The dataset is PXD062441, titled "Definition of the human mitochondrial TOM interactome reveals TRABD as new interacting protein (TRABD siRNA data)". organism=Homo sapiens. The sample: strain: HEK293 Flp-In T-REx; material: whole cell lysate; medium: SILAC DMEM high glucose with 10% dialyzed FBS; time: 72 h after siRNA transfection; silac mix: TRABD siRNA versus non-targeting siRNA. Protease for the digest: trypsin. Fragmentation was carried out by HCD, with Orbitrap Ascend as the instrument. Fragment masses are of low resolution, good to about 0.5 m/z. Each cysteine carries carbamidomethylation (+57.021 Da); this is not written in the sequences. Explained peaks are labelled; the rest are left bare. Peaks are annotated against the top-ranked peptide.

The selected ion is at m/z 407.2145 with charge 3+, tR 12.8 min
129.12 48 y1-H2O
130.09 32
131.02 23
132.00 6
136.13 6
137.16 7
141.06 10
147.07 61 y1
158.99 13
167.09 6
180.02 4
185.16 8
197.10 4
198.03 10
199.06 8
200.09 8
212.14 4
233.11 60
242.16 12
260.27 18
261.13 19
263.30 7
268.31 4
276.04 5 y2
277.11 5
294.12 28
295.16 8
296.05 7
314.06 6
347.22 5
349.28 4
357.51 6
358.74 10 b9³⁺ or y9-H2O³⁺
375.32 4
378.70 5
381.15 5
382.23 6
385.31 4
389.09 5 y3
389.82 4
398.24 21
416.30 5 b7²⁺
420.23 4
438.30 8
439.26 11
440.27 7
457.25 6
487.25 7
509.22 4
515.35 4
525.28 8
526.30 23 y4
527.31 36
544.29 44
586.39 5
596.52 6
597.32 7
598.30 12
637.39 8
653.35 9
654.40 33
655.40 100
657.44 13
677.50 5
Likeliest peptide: KETTSFHLEK
Confidence in the match: likely, 80%
Other possibilities: MAPSRNGM[Oxidation]VLK - unlikely, 5%